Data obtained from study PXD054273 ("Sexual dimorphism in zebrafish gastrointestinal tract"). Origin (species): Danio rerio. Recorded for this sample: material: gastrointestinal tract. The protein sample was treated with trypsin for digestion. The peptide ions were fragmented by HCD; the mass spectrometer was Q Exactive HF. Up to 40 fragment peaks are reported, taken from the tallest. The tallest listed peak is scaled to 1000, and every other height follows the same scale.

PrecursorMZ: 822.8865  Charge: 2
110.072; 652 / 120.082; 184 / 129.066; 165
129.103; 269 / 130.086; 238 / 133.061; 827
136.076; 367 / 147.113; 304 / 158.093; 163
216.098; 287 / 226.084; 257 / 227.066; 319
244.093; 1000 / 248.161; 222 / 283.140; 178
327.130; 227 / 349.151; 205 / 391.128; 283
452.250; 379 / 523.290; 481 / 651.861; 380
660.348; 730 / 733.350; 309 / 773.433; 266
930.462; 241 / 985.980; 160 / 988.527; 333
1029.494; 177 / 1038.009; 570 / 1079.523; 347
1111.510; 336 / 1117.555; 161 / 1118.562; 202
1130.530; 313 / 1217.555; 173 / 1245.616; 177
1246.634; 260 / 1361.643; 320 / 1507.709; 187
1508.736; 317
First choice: GELQSPNWPNDYPK
ID confidence: high
Modifications: none
Molecular formula: C74H105N19O24
Theoretical neutral mass: 1643.7580 Da
Share of listed intensity explained: 15%
Backbone bonds with an ion: 4 of 13
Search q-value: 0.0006
Protein: Uncharacterized protein LOC555481 (zgc:154142, A5PKM4)
Residues the ladder does not order: G1-Q4, P6-W8, P9-P13
Fragment annotation: 136.08 [Imm-Y], 1130.53 [y9], 733.35 [y6], 147.11 [y1], 129.10 [y1-H2O], 130.09 [y1-NH3], 1217.56 [y10]
Probably co-isolated: DQM[+15.9949]SQTLHFDGAESQIHAGFTK [z=3] - 244.09 [b2], 248.16 [y2], 391.13 [b3], 452.25 [y4], 523.29 [y5], 660.35 [y6], 773.43 [y7], 988.53 [y9], 1245.62 [y12], 1507.71 [y14]